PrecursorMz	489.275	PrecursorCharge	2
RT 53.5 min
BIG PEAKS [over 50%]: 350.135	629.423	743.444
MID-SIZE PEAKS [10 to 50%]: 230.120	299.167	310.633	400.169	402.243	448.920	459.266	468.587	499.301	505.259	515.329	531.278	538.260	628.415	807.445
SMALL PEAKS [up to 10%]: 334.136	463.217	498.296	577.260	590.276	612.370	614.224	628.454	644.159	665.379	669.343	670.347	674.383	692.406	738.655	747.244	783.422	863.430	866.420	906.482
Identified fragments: b(3) (350.135), y(3) (402.243), b(4) (463.217), y(4)-17 (498.296), y(4) (515.329), y(5) (628.415), y(6) (743.444)
Possible identities:
1. AYDILLNR (prob. 99%)
Elemental formula: C44H72N12O13
Explained intensity: 42%
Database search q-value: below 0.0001

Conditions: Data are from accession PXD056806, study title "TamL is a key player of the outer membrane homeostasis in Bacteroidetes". Sample from Flavobacterium johnsoniae. Sample conditions: medium: CYE medium. The enzyme used for digestion was trypsin. What were the spectra measured on? timsTOF Pro.